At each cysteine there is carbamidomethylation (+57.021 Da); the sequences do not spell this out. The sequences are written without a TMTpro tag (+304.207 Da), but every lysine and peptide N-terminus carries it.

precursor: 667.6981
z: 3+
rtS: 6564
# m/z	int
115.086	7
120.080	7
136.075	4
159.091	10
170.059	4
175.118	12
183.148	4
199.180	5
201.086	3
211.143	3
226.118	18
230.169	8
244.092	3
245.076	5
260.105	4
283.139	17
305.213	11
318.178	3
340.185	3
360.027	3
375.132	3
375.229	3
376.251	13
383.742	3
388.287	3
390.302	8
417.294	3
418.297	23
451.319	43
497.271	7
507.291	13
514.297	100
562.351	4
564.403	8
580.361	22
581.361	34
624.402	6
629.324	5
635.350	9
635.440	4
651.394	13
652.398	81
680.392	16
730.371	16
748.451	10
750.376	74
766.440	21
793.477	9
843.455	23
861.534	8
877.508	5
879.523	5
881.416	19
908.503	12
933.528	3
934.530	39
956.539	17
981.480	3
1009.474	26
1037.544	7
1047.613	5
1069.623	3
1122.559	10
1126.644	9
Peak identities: y1 = 451.319; y2 = 580.361; y3 = 766.440; y4 = 879.523; b1 = 376.251; b2 = 507.291; b3 = 635.350; b4 = 750.376; b5 = 881.416; b6 = 1009.474; b7 = 1122.559; y2-H2O = 562.351; a6 = 981.480; int. MQD = 375.132; imm W = 159.091; cleaved tag = 305.213
Match: AMQDMQLLWEK
Confidence: 99%
Mods: only the fixed ones
Molecular formula: C77[13C]14H147N17[15N]4O24S2
Theoretical neutral mass: 2000.0720 Da
Error: +0.2 ppm
Intensity explained: 32%
Cleavages seen: 10 of 10
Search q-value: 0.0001
Source protein: SURP and G-patch domain-containing protein 1 (Sugp1, Q8CH02)
Location: 462-472
Probably co-isolated: IFDIDEAEEAIK (3+, m/z 667.71): y2 = 564.403; y3 = 635.440; b3 = 680.392; b4 = 793.477; b5 = 908.503; b6 = 1037.544

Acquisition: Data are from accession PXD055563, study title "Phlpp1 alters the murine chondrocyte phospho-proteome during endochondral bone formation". Sample source (organism): Mus musculus. The proteins had been digested by trypsin. Measured on Orbitrap Fusion Lumos.